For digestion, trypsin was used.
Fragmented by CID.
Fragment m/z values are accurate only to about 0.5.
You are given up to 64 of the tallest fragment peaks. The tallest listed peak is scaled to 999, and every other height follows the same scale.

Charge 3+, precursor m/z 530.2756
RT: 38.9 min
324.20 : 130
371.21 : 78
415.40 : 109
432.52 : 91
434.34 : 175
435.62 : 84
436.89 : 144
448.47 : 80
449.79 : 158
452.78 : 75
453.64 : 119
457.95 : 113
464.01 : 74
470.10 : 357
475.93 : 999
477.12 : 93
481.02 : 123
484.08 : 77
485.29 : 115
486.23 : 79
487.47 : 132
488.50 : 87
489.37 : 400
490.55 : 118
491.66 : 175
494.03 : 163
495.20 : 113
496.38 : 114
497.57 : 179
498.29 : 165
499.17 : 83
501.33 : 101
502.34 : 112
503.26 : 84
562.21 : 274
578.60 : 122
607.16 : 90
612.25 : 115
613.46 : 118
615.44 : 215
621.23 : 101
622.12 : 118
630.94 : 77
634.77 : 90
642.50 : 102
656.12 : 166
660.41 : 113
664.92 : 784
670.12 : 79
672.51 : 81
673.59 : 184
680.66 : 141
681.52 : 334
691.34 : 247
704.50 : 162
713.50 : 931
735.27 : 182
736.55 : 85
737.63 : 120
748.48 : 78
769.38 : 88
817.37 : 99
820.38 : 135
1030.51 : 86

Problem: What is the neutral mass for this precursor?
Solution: Applying (m/z − 1.00728) × 3 yields 1587.805 Da.

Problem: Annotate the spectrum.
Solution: 434.34 = y3+ +QMR, 562.21 = y4+ +Q, 691.34 = y5+ +E, 820.38 = y6+ +E, 1030.51 = y8+ +PL, 615.44 = y10++ +KA, 664.92 = y11++ +V, 713.50 = y12++ +P, 475.93 = y12+++, 769.38 = b7+, 449.79 = b8++ +E, 578.60 = b10++ +EQ, 642.50 = b11++ +Q, 470.10 = y12-H2O+++ or b4-H2O+

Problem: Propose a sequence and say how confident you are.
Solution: YPVKAPLEEQQMR
Assignment confidence: near certain, 99%

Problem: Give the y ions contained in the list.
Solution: y3, y4, y5, y6, y8, y10, y11 and y12.

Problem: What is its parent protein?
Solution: Isoform 7 of Regulating synaptic membrane exocytosis protein 1 (Rims1, Q99NE5-7, Mus musculus), residues 386 to 398; number of other genes with the same peptide: 1.